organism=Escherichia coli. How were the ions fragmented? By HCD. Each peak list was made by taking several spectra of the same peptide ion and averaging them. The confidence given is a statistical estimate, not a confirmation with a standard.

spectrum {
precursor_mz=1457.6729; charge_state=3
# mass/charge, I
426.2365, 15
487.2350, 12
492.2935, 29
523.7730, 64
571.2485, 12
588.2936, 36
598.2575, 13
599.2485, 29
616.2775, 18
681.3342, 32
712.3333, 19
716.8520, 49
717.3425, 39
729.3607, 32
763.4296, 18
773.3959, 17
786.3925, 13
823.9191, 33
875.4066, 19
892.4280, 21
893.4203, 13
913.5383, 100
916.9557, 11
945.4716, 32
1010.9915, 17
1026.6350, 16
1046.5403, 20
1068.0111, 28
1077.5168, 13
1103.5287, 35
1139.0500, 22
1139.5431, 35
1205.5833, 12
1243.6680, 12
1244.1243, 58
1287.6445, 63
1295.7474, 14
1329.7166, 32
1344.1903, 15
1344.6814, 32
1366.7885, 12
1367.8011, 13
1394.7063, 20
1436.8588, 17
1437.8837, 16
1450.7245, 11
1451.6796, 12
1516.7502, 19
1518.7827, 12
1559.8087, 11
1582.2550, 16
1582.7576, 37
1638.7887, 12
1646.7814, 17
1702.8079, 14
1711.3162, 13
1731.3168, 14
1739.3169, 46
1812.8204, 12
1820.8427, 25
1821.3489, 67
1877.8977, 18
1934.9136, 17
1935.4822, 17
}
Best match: LEAGMN(deam)LYGQ(deam)EMDETISPLAANMGWTIAWEPADRDFIGR, 99%
Modified residues: deamidation on N6 and deamidation on Q10
Formula: C192H288N48O63S3
Matched intensity: 65%
Cleavages seen: 24 of 38
Protein: Aminomethyltransferase (gcvT, P27248)
Location: 229-267
Marked peaks:
492.2935 y4
523.7730 y9++
588.2936 y10++
599.2485 b6-H2O
681.3342 y11++
712.3333 b7-H2O
716.8520 y12++
717.3425 y12++ isotope
763.4296 y6
773.3959 y13++
823.9191 y14++
875.4066 b8-H2O
893.4203 b8
916.9557 y15++
945.4716 y16++
1010.9915 y17++
1046.5403 y9
1068.0111 y18++
1103.5287 y19++
1139.0500 y20++
1139.5431 y20++ isotope
1244.1243 y22++
1287.6445 y23++
1344.1903 y24++
1344.6814 y24++ isotope
1394.7063 y25++
1450.7245 y26-NH3++
1451.6796 precursor-H2O+++
1516.7502 y27++
1582.2550 y28++
1582.7576 y28++ isotope
1702.8079 y30-NH3++
1711.3162 y30++
1731.3168 y31-NH3++
1812.8204 y32-NH3++
1821.3489 y32++
1877.8977 y33++